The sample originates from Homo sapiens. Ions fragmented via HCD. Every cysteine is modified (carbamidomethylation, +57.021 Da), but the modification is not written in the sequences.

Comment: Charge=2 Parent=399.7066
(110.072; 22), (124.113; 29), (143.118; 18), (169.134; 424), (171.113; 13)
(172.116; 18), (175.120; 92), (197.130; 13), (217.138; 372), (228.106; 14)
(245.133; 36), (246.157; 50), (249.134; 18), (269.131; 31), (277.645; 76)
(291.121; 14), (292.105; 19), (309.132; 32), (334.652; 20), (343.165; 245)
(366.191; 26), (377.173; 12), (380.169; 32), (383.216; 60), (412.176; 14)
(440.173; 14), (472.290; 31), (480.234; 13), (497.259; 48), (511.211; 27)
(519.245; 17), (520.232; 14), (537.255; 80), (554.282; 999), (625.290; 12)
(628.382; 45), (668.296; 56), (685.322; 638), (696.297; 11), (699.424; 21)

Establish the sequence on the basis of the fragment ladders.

Precursor: m/z 399.7066; charge: 2+; neutral mass: 797.399 Da.

Start at 19.018 (water plus a proton) and follow the y series from the C-terminus:
y1 175.120: +156.102 = R
y2 246.157: +71.037 = A
y3 383.216: +137.059 = H
y4 497.259: +114.043 = N
y5 554.282: +57.023 = G
y6 685.322: +131.040 = M
The whole peptide (MH+) lies 113.08 above the last y ion, matching L/I

The sequence assigned to this spectrum is IMGNHAR, and its computed mass is 797.397 Da. Telling L from I takes more than these masses.

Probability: 99%
Peak labels:
- 110.072: imm(H)
- 175.120: y1
- 217.138: a2
- 245.133: b2
- 246.157: y2
- 249.134: y4^2
- 269.131: y5-NH3^2
- 277.645: y5^2
- 309.132: internal GNH
- 334.652: y6-NH3^2
- 343.165: y6^2
- 366.191: y3-NH3
- 380.169: internal GNHA
- 383.216: y3
- 440.173: internal MGNH
- 480.234: y4-NH3
- 497.259: y4
- 537.255: y5-NH3
- 554.282: y5
- 668.296: y6-NH3
- 685.322: y6